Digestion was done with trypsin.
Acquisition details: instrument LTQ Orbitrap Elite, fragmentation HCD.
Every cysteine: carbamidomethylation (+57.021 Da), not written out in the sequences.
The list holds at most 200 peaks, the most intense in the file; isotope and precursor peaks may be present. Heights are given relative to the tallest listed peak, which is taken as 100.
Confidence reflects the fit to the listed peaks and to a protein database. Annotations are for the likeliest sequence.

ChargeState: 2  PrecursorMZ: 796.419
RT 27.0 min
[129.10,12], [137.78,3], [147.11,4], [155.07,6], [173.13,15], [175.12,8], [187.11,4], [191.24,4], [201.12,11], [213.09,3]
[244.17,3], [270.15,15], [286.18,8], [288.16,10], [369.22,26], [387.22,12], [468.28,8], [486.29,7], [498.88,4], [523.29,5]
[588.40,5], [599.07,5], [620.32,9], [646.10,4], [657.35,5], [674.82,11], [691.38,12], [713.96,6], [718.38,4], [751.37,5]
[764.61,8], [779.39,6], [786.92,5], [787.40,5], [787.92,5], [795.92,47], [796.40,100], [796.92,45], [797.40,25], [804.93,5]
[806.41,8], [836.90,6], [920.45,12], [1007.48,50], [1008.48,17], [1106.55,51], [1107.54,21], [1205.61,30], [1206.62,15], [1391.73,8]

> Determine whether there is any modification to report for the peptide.
Nope.

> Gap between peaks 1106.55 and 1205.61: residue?
Observed 99.06, residue mass 99.07, matched to valine (V).

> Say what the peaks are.
175.12  y1
691.38  y7
806.41  y8
920.45  y9
1007.48  y10
1106.55  y11
1205.61  y12
1391.73  y14
201.12  b2
288.16  b3
387.22  b4
486.29  b5
270.15  b3-18
369.22  b4-18
468.28  b5-18
173.13  a2
787.92  precursor-17(2+)
187.11  SV internal
286.18  SVV internal
1008.48  y10 M+1
1107.54  y11 M+1
1206.62  y12 M+1

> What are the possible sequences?
SISVVVSNDSATTGVR (confidence 99%)

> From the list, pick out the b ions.
b2, b3, b4 and b5.

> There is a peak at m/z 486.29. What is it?
m/z 486.29 is due to b5, that is, the first 5 residues (SISVV), charge 1+.

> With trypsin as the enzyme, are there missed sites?
The peptide contains none.